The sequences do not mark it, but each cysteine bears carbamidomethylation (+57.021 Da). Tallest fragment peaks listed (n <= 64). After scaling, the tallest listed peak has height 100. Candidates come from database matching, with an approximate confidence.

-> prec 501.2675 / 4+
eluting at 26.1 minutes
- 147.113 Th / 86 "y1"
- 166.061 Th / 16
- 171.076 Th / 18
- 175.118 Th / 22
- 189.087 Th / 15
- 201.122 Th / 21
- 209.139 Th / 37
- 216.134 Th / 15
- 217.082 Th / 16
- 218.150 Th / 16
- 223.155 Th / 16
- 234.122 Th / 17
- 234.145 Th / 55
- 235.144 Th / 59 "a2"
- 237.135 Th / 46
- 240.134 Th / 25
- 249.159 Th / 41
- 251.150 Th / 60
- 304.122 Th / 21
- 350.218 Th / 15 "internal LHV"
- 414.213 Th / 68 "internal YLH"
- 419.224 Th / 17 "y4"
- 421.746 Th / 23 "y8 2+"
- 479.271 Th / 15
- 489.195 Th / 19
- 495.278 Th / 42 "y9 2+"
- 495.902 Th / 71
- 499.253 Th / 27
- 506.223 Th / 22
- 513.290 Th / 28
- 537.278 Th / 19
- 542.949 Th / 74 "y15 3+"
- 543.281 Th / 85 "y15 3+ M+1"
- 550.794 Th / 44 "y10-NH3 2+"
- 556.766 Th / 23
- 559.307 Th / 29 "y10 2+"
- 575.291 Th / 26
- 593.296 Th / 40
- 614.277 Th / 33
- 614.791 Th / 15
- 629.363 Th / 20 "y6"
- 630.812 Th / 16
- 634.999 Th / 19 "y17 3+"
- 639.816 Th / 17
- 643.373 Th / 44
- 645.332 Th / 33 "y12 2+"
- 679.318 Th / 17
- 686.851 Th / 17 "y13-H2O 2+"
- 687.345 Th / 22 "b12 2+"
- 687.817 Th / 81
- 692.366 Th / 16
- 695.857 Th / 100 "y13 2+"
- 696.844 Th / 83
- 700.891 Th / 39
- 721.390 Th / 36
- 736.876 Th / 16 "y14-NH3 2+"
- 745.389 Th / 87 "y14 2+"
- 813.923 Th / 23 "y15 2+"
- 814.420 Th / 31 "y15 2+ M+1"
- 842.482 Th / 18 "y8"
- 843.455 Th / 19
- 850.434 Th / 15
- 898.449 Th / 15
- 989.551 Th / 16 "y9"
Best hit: VYLHVTGDQFGRPISGQK, 99%
Modifications: none
Chemical formula: C90H140N26O26
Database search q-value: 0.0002
Measured neutral mass: 2001.041 Da
Stretches of unproven order: Y2-L3, G7-D8, G11-R12, P13-I14, S15-Q17

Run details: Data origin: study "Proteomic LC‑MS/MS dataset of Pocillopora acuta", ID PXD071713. The sample under study is from Pocillopora acuta. Recorded for this sample: material: whole larvae (pool of 10); time: stage 4 settler. The proteins had been digested by trypsin. Data were collected with HCD fragmentation on Q Exactive HF.